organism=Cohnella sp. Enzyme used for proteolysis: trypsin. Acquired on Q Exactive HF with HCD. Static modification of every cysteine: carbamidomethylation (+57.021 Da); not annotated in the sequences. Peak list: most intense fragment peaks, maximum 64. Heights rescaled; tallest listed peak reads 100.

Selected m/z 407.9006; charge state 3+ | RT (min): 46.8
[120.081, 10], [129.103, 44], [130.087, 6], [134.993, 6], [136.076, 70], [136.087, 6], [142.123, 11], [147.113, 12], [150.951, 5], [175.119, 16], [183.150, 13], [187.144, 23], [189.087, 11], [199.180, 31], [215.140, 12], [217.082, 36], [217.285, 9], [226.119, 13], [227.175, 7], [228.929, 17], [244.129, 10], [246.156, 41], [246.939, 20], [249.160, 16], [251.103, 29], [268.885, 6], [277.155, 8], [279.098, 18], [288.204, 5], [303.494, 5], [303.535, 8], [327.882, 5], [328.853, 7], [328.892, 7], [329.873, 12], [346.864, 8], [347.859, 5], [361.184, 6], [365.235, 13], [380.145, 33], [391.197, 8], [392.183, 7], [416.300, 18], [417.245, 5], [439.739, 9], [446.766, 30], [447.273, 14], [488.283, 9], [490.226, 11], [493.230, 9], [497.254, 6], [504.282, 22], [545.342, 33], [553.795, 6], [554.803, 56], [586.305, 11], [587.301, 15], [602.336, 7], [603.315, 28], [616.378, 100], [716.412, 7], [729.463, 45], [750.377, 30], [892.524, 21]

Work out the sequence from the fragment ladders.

The neutral mass of the precursor (m/z 407.9006, 3+) is 1220.680 Da.

The y ladder begins at 19.018 (water plus a proton) and is read from the C-terminus:
y1 147.113: +128.095 = K
y3 416.300: +269.187 = a gap that could be L/I + R
y4 545.342: +129.042 = E
y5 616.378: +71.036 = A
y6 729.463: +113.085 = L/I
y7 892.524: +163.061 = Y
Intact peptide (MH+) less the final y ion: 329.16 = a stretch of undetermined residues

Stepping through the b ions from the N-terminus, beginning from a proton (1.007):
b2 215.140: +214.133 = a gap that could be L/I + T
b4 493.230: +278.090 = a gap that could be D + Y, or F + M, or M + M(+15.99)

Joining the ladders at b 215.140 and y 892.524: 115.03 = D

Result: <gap 214.133>DYLAE<gap 269.187>K, incomplete where a mass is shown. Leu and Ile weigh the same, so both are written L.

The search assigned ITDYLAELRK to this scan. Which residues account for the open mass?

IT accounts for the 214.133 gap (calc. 214.132).
LR accounts for the 269.187 gap (calc. 269.185).
The peptide's calculated mass is 1220.676 Da.

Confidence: almost certain
Ion assignments: y1 147.113, y3 416.300, y4 545.342, y5 616.378, y6 729.463, y6++ 365.235, y7 892.524, y7++ 446.766, y8++ 504.282, y9++ 554.803, b2 215.140, b4 493.230, y1-H2O 129.103, y1-NH3 130.087, a2 187.144, internal-TD-CO 189.087, internal-TD 217.082, internal-YL-CO 249.160, internal-DY-CO 251.103, internal-YL 277.155, internal-DY 279.098, internal-TDY 380.145, internal-DYL 392.183, Imm-Y 136.076